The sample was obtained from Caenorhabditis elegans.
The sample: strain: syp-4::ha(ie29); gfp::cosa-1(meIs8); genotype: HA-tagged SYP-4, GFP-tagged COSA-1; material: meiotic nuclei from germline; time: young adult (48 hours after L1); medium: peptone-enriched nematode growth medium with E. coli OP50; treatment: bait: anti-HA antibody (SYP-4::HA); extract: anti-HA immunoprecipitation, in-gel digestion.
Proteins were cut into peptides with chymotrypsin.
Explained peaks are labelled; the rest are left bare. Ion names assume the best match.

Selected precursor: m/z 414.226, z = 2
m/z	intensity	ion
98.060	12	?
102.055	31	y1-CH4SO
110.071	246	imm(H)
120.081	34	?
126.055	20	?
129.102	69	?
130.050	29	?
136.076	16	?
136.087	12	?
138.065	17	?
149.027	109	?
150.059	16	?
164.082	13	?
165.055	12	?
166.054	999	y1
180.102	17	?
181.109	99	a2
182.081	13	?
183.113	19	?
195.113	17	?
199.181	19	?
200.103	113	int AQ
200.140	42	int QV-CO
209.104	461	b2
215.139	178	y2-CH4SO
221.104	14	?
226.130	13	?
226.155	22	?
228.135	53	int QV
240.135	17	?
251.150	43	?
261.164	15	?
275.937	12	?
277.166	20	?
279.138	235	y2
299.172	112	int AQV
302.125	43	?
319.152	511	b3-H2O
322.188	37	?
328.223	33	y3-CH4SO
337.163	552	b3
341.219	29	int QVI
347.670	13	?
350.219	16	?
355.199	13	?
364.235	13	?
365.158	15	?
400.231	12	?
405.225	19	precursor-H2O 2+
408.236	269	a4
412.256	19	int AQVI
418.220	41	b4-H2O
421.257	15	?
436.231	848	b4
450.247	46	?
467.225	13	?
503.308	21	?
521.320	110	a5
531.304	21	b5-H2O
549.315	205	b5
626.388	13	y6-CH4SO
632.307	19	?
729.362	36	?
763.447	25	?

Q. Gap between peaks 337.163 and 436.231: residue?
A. A gap of 99.068 fits valine (V), residue mass 99.068.

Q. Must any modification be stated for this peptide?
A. Yes, it carries oxidation on M7.

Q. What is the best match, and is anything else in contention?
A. HAQVIIM(+15.99)
P(correct): 0.99
Alternative assignments: none

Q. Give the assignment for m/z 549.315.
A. For m/z 549.315, the assignment is b5: the first 5 residues (HAQVI), charge 1+.

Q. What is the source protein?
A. Elongation factor 1-alpha (eef-1A.1, P53013), residues 341 to 347.

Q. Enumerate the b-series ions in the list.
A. b2, b3, b4 and b5.

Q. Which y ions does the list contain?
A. y1 and y2.